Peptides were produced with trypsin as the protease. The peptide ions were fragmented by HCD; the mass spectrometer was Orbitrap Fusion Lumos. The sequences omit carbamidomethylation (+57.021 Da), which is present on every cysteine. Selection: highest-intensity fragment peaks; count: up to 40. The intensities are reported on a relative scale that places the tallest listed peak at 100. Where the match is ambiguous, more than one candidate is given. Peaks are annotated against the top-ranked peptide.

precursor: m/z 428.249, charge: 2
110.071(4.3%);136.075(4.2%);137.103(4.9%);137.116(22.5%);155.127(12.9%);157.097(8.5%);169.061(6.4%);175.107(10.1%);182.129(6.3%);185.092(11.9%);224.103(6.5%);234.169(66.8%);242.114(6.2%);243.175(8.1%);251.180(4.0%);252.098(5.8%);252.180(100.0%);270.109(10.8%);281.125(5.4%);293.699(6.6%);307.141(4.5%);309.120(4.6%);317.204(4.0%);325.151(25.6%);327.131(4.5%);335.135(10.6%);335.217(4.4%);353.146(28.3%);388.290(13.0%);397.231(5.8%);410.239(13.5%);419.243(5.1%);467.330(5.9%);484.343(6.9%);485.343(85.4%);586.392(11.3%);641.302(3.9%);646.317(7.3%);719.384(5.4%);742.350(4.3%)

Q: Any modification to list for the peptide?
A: Yes, the peptide has a heavy SILAC label on K1 and a heavy SILAC label on K8.

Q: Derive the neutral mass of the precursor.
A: 854.483 Da, from (m/z − 1.00728) × 2.

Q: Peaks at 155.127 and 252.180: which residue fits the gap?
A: Gap 97.053: proline (P), residue mass 97.053.

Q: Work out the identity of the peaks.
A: y2 at 252.18, b2 at 234.17, y1-H2O at 137.12, y1 at 155.13, y7 at 719.38, p-H2O 2+ at 419.24

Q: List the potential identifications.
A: K(+8)PSDPAPK(+8) (98%)

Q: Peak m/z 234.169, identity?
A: The ion b2 accounts for m/z 234.169: the first 2 residues (KP), charge 1+.

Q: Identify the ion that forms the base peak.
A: m/z 252.180: y2, the last 2 residues (PK), charge 1+.

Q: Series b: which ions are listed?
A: b2.

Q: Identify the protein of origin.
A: Class E basic helix-loop-helix protein 40 (BHLHE40, O14503), residues 190 to 197.